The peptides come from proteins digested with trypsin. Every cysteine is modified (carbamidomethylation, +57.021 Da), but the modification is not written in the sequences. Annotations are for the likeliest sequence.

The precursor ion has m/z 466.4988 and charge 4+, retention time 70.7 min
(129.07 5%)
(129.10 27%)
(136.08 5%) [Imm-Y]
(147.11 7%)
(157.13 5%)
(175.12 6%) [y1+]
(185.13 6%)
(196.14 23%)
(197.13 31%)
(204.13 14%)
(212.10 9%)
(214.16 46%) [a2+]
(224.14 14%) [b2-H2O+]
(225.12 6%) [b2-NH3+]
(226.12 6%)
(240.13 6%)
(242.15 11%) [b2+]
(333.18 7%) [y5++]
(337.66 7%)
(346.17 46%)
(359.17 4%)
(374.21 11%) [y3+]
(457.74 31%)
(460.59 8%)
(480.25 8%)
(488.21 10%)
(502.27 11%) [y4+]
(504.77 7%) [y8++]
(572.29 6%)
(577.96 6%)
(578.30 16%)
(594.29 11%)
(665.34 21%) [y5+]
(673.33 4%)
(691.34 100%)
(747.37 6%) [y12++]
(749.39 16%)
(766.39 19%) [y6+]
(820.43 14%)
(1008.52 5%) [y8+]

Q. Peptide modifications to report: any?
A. Nope.

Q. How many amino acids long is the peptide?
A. Length: 15 residues.

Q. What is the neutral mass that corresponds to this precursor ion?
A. Subtract 1.00728 from the m/z and multiply the result by 4: 1861.966 Da.

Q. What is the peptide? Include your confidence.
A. IQKENEINKTYQAQR [99%]